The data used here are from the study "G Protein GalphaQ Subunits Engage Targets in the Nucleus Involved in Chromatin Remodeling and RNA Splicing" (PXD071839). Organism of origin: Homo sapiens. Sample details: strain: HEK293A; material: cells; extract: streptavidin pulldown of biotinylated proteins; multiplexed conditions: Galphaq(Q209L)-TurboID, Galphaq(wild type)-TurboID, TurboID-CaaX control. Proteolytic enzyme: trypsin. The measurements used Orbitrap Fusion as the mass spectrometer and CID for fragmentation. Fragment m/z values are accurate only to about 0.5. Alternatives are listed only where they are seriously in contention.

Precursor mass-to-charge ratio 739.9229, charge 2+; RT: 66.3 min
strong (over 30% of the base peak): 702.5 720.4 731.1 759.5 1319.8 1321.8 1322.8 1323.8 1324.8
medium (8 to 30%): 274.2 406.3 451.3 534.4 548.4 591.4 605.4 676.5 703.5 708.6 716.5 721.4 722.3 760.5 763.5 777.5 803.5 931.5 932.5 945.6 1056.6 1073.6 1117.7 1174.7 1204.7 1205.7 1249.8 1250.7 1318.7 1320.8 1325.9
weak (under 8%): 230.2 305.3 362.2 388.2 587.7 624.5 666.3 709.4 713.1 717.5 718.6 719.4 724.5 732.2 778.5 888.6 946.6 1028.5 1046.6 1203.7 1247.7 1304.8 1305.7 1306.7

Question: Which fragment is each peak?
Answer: 406.3 [b1+], 451.3 [y1+], 534.4 [b2+], 548.4 [y2+], 591.4 [b3+], 605.4 [y3+], 702.5 [y4+], 703.5 [y4+ M+1], 720.4 [b4+], 721.4 [b4+ M+1], 731.1 [p-H2O++], 759.5 [y5+], 760.5 [y5+ M+1], 777.5 [b5+], 778.5 [b5+ M+1], 888.6 [y6+], 931.5 [b7+], 932.5 [b7+ M+1], 945.6 [y7+], 946.6 [y7+ M+1], 1028.5 [b8+], 1056.6 [y8-NH3+], 1073.6 [y8+]

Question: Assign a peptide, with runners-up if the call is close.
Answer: (+304.21)-TQGEGPGPK(+304.21) (confidence 99%)

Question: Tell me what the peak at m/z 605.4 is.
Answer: m/z 605.4 corresponds to y3+, i.e. the last 3 residues (GPK), charge 1+.

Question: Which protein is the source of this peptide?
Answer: E3 ubiquitin-protein ligase ZNF598 (ZNF598, Q86UK7), residues 395 to 403.